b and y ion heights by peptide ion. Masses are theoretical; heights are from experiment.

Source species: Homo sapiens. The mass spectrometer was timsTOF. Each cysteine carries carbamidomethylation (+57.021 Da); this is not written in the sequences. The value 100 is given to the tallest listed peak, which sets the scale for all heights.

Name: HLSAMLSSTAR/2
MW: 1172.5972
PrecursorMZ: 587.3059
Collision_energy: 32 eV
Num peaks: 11
251.150 95 b(2)
338.182 44 b(3)
434.236 82 y(4)
521.268 28 y(5)
540.260 28 b(5)
634.352 73 y(6)
653.344 100 b(6)
765.392 40 y(7)
836.429 54 y(8)
923.461 73 y(9)
1036.546 46 y(10)

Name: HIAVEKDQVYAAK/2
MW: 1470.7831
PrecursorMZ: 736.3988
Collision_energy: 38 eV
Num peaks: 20
251.150 28 b(2)
289.187 55 y(3)
322.187 69 b(3)
421.256 100 b(4)
452.250 21 y(4)
550.298 41 b(5)
551.319 49 y(5)
678.393 19 b(6)
679.377 32 y(6)
793.420 20 b(7)
794.404 17 y(7)
921.479 34 b(8)
922.499 48 y(8)
1020.547 24 b(9)
1051.542 24 y(9)
1150.610 23 y(10)
1183.611 22 b(10)
1221.647 24 y(11)
1254.648 31 b(11)
1334.731 42 y(12)

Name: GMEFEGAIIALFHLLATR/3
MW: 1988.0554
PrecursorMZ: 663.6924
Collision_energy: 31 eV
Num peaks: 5
573.372 68 y(5)
577.856 100 y(10)++
698.427 94 y(13)++
762.948 64 y(14)++
1041.620 90 y(9)

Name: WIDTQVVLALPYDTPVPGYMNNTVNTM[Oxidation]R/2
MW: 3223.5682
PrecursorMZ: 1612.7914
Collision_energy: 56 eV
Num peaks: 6
842.441 100 b(7)
955.525 39 b(8)
1026.562 66 b(9)
1139.646 52 b(10)
1413.625 70 y(12)
1615.837 42 b(14)

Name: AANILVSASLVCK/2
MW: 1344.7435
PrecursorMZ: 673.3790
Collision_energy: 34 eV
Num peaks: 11
307.143 27 y(2)
406.212 44 y(3)
483.293 73 b(5)
606.328 60 y(5)
677.365 100 y(6)
764.397 70 y(7)
827.462 13 b(9)
863.466 24 y(8)
976.550 22 y(9)
1089.634 31 y(10)
1199.645 23 b(12)

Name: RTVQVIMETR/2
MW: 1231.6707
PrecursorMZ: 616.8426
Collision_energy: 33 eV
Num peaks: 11
276.167 64 y(2)
485.283 60 b(4)
536.250 44 y(4)
584.352 34 b(5)
649.334 67 y(5)
697.436 61 b(6)
876.461 41 y(7)
957.519 29 b(8)
975.529 32 y(8)
1058.566 70 b(9)
1076.577 100 y(9)

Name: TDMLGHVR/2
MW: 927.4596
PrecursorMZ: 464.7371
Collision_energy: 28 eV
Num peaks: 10
217.082 29 b(2)
348.122 22 b(3)
411.246 22 y(3)
461.206 13 b(4)
468.268 80 y(4)
581.352 100 y(5)
655.287 9 b(6)
712.392 38 y(6)
754.355 42 b(7)
827.419 17 y(7)

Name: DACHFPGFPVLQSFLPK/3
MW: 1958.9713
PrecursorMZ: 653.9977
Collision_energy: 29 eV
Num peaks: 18
244.166 32 y(2)
466.690 71 b(8)++
484.161 31 b(4)
514.811 89 y(9)++
515.216 99 b(9)++
564.750 52 b(10)++
591.350 43 y(5)
631.229 38 b(5)
719.409 100 y(6)
738.916 44 y(13)++
785.304 30 b(7)
832.493 52 y(7)
931.561 23 y(8)
932.372 37 b(8)
1028.614 32 y(9)
1128.493 26 b(10)
1175.682 32 y(10)
1232.704 28 y(11)

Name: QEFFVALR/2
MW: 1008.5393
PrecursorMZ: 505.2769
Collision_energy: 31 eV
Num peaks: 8
258.108 17 b(2)
288.203 21 y(2)
359.240 43 y(3)
405.177 20 b(3)
458.309 100 y(4)
605.377 36 y(5)
752.445 43 y(6)
881.488 24 y(7)